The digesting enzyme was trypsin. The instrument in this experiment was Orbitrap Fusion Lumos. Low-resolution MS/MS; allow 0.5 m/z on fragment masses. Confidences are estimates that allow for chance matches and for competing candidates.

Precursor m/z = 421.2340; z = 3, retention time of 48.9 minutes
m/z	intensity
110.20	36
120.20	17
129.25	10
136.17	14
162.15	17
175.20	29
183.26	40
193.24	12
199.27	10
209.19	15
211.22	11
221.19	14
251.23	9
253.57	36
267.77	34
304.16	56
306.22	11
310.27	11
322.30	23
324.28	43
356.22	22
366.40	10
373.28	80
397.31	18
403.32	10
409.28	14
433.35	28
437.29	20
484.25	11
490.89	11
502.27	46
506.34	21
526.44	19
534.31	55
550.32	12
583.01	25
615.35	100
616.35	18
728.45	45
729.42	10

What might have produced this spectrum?
PLADHLLEPTR (99%)

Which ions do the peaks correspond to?
175.20 = y1 +R, 373.28 = y3 +PT, 502.27 = y4 +E, 615.35 = y5 +L, 728.45 = y6 +L, 433.35 = y7(2+) +H, 490.89 = y8(2+) +D, 526.44 = y9(2+) +A, 583.01 = y10(2+) +L, 211.22 = b2 +PL, 397.31 = b4 +AD, 534.31 = b5 +H, 267.77 = b5(2+), 324.28 = b6(2+) +L, 484.25 = y4-H2O, 193.24 = b2-H2O, 183.26 = a2, 110.20 = Imm-H, 616.35 = y5 iso1, 729.42 = y6 iso1

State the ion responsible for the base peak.
The ion y5 accounts for m/z 615.35: the last 5 residues (LEPTR), charge 1+.

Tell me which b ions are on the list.
b2, b4, b5 and b6.

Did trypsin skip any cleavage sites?
There are none.